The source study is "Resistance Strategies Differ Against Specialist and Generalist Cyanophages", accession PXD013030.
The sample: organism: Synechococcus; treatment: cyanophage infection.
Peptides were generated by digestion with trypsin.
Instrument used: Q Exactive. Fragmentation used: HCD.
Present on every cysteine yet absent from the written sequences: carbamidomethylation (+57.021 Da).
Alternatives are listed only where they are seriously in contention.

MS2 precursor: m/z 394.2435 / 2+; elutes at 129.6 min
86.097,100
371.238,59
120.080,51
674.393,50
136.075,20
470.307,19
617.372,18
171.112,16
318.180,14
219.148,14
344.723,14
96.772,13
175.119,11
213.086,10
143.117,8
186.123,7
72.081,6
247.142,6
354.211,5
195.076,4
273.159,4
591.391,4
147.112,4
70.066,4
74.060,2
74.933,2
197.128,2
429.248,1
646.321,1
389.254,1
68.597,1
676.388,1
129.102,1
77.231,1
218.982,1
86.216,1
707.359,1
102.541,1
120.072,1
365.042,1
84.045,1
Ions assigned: y1+ = 175.119, y3+ = 371.238, y4+ = 470.307, y5+ = 617.372, y6+ = 674.393, b2+ = 171.112, b3+ = 318.180, y3-NH3+ = 354.211, a2+ = 143.117, int VP = 197.128, int FV-CO = 219.148, int FV = 247.142, imm. P = 70.066, imm. V = 72.081, imm. L/I = 86.097, imm. F = 120.080
Best candidate: LGFVPVR
Probability correct: 99%
Modified residues: none | Precursor mass error: -3.5 ppm | Bonds covered: 5 of 6 | Neutral mass: 786.472 Da | Stretches of unproven order: P5-V6